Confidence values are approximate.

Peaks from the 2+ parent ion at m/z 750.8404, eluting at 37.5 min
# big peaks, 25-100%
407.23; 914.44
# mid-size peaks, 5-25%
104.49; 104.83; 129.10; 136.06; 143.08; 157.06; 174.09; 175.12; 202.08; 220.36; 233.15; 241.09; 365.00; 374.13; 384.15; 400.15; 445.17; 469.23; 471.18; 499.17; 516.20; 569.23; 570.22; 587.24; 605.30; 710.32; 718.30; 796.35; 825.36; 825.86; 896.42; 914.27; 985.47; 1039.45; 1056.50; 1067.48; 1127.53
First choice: NSGDAAAPPDAHSYK - probable
Monoisotopic mass: 1499.6641 Da
Mass error: +1.4 ppm
Cleavages seen: 6 of 14
Observed mass: 1499.666 Da
Peaks accounted for:
mz,ion
914.44,y8
985.47,y9
202.08,b2
1056.50,y10
570.22,b7-NH3
374.13,b4
499.17,b6-NH3
605.30,y5
445.17,b5
569.23,b7-H2O
587.24,b7
129.10,y1-H2O
1127.53,y11
896.42,y8-H2O
174.09,a2
516.20,b6
143.08,int. AA
241.09,b3-H2O

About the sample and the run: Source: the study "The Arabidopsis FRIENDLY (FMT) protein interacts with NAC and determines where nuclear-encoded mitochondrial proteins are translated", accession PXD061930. The sample was obtained from Arabidopsis thaliana. The sample: material: seedlings; time: 8 days growth, 6 h biotin labelling; medium: liquid medium; extract: streptavidin-purified biotinylated proteins, on-bead trypsin digest. The digest was prepared with trypsin. Data acquired on Q Exactive Plus.